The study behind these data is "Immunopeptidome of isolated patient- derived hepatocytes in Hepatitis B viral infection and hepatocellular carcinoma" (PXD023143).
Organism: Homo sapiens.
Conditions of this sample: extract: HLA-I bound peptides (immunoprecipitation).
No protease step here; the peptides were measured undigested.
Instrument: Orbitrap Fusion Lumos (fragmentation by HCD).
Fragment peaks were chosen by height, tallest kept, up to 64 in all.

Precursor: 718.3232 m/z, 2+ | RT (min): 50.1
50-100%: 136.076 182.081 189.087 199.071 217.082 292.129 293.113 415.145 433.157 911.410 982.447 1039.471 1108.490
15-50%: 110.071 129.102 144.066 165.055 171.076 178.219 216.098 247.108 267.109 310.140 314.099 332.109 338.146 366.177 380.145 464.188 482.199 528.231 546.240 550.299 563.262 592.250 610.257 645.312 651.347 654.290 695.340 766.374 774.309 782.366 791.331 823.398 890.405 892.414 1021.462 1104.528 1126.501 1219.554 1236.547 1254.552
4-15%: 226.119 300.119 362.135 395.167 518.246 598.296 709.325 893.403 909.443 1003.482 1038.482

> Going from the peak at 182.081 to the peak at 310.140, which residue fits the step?
The separation is 128.059, consistent with glutamine (Q) at residue mass 128.059.

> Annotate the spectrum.
182.081 y(1), 310.140 y(2), 791.331 y(7), 890.405 y(8), 1003.482 y(9), 1104.528 y(10), 1219.554 y(11), 217.082 b(2), 332.109 b(3), 433.157 b(4), 546.240 b(5), 645.312 b(6), 782.366 b(7), 911.410 b(8), 982.447 b(9), 1039.471 b(10), 1126.501 b(11), 1254.552 b(12), 292.129 y(2)-H2O, 293.113 y(2)-NH3, 380.145 y(3)-NH3, 774.309 y(7)-NH3, 199.071 b(2)-H2O, 314.099 b(3)-H2O, 415.145 b(4)-H2O, 528.231 b(5)-H2O, 893.403 b(8)-H2O, 1021.462 b(10)-H2O, 1108.490 b(11)-H2O, 1236.547 b(12)-H2O, 189.087 a(2), 518.246 a(5), 216.098 internal-SQ, 267.109 internal-HE, 338.146 internal-HEA, 366.177 internal-VHE, 395.167 internal-HEAG, 110.071 immonium H, 136.076 immonium Y

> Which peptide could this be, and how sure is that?
DTDTLVHEAGSQY (prob. 0.99)

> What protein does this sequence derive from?
Uncharacterized protein KIAA1671 (KIAA1671, Q9BY89), residues 1526 to 1538.